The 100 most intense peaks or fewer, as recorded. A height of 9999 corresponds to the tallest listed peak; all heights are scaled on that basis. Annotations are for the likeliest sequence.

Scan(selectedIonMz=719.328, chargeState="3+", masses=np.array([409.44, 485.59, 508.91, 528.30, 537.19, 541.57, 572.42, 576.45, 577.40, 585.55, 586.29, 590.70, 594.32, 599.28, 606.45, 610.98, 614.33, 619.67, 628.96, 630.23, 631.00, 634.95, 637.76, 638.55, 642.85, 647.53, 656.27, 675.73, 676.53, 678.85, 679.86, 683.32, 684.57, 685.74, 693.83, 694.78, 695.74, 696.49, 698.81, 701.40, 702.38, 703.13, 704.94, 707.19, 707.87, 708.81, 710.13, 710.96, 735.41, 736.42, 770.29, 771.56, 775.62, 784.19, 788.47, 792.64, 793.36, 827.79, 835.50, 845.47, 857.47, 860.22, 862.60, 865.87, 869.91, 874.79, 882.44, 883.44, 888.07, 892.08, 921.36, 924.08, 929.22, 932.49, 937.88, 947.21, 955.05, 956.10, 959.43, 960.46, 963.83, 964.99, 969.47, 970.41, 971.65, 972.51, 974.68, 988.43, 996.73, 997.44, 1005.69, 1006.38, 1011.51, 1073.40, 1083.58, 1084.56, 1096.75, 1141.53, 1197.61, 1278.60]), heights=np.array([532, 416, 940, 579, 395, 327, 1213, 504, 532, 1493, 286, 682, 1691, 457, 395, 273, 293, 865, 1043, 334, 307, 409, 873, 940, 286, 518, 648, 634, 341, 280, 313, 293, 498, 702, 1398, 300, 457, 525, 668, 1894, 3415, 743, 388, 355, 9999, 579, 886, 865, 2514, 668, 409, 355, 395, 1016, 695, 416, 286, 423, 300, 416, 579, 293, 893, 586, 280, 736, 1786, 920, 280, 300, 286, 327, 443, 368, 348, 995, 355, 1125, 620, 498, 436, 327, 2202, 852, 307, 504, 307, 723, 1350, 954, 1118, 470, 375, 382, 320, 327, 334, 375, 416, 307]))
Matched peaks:
  508.91 b10++
  572.42 y4
  594.32 b12++
  599.28 y10++
  614.33 b5
  628.96 b13-H2O++
  637.76 b13++
  683.32 b6-H2O
  701.40 b6
  702.38 b14-H2O++
  735.41 y5
  736.42 y5 M+1
  788.47 b7
  845.47 b8
  882.44 y6
  883.44 y6 M+1
  956.10 b17++
  959.43 b9
  969.47 y7
  970.41 y7 M+1
  1005.69 b18++
  1083.58 y8
  1197.61 y10
Possible sequences:
1) NVRDESSGNGGNSFYYYVK | almost certain, 99%
Elemental formula: C94H134N26O33
Calculated monoisotopic mass: 2154.9607 Da
Explained intensity: 34%
Backbone bonds with an ion: 13 of 18
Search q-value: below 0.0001
Measured neutral mass: 2154.962 Da
Order not shown by the fragments: N1-E5

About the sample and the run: The study covers Bathymodiolus thermophilus and Bathymodiolus azoricus. Conditions of this sample: material: gill tissue. Proteolysis: trypsin. Fragment tolerance: 0.5 m/z.